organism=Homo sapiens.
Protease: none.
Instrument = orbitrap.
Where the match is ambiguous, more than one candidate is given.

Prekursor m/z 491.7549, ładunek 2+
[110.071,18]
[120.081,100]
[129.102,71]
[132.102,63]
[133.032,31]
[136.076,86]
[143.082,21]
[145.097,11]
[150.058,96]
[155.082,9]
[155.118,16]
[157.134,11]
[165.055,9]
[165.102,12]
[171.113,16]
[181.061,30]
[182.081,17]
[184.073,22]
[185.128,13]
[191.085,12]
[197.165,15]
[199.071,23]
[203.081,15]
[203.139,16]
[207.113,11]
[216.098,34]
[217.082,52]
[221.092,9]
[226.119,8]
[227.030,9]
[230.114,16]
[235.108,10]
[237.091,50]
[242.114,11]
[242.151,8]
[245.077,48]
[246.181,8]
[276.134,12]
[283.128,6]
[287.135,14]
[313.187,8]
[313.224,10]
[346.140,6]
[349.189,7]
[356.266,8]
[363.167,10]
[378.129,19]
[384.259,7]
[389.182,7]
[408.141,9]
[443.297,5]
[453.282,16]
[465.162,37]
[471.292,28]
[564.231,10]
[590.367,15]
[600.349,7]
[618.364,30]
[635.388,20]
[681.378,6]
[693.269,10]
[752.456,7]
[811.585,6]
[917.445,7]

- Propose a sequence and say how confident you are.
  * KLAASFQSM: high

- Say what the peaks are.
  120.081: F immonium | 150.058: y1 | 230.114: AAS internal | 237.091: y2 | 313.224: b3 | 356.266: a4 | 363.167: SFQ internal | 384.259: b4 | 443.297: a5 | 453.282: b5-H2O | 471.292: b5 | 590.367: a6 | 600.349: b6-H2O | 618.364: b6

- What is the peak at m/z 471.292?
  At m/z 471.292 the ion is b5, which denotes the first 5 residues (KLAAS), charge 1+.

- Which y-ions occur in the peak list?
  y1 and y2.

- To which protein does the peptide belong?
  Ras-related GTP-binding protein A (RRAGA, Q7L523), residues 244 to 252; it is shared, with other genes numbering 1.